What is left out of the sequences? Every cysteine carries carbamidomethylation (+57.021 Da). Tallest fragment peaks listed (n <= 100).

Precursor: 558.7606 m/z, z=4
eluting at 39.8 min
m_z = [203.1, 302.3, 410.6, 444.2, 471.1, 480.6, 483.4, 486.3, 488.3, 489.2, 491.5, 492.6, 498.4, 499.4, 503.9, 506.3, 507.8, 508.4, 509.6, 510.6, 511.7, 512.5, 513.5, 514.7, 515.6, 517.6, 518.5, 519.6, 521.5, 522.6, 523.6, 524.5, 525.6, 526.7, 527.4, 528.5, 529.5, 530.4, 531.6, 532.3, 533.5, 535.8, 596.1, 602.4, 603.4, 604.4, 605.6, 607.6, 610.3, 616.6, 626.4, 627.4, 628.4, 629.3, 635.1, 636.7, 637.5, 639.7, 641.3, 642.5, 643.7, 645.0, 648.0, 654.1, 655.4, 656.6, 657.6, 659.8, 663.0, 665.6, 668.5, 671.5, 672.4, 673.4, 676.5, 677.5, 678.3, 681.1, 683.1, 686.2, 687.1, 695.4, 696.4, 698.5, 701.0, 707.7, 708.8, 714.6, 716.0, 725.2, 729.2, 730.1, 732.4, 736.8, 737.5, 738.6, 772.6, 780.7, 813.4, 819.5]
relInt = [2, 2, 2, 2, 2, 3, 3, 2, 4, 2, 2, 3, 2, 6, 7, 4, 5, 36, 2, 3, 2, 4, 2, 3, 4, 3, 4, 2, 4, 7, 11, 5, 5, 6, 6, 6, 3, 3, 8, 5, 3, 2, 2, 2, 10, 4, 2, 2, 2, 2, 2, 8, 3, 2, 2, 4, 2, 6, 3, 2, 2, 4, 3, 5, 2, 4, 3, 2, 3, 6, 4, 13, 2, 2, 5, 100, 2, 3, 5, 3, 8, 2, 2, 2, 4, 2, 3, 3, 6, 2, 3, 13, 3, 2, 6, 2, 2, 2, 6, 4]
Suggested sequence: SDPYHTTTGPLSPSKDCGSPK
Estimated confidence: 90%
Modified residues: only the fixed ones | Theoretical neutral mass: 2231.0165 Da | Precursor mass error: -1.4 ppm | Protein: Gap junction alpha-1 protein (GJA1, P18246) | Protein positions: 245-265 | Residues whose order the peaks leave open: S1-D2, P3-L11, S12-K21
Annotated peaks:
531.6 → y10^2
671.5 → y19-H2O^3
677.5 → y19^3

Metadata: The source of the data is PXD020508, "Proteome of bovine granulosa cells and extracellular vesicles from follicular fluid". Species of origin: Bos taurus. Experimental condition: material: follicular fluid extracellular vesicles; setting: small antral follicles 3-6 mm; extract: SDS-PAGE 10 bands, in-gel trypsin digest. The sample was digested using trypsin. Data were collected on LTQ Orbitrap Velos. Fragment masses are of low resolution, good to about 0.5 m/z.